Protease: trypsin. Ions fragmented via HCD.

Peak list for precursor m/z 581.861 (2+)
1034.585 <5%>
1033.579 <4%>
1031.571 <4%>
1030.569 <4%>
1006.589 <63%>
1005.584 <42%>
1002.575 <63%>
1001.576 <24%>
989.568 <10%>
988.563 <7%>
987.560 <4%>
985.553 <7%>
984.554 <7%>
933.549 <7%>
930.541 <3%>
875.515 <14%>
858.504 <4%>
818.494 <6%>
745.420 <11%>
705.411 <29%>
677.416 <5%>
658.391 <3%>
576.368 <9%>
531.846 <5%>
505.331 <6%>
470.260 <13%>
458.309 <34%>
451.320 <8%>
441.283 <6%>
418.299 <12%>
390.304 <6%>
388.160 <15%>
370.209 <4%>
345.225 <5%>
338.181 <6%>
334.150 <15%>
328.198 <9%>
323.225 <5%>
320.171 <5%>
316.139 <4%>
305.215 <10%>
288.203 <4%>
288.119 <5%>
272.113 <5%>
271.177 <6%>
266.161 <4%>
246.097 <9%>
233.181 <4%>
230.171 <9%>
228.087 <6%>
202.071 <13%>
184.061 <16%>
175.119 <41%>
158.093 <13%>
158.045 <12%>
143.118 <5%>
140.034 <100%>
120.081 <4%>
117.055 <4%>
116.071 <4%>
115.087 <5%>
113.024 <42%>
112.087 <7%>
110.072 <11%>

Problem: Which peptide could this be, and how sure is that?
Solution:
- [+304.2071]-LSAELGLR [99%]

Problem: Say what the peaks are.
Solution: 112.087 [R-17 immonium], 158.093 [y1-17], 175.119 [y1], 271.177 [y2-17], 288.119 [internal SAE], 288.203 [y2], 305.215 [intact tag], 328.198 [y3-17], 345.225 [y3], 390.304 [a1], 418.299 [b1], 441.283 [y4-17], 458.309 [y4], 505.331 [b2], 576.368 [b3], 658.391 [y6], 677.416 [a4], 705.411 [b4], 745.420 [y7], 818.494 [b5], 875.515 [b6]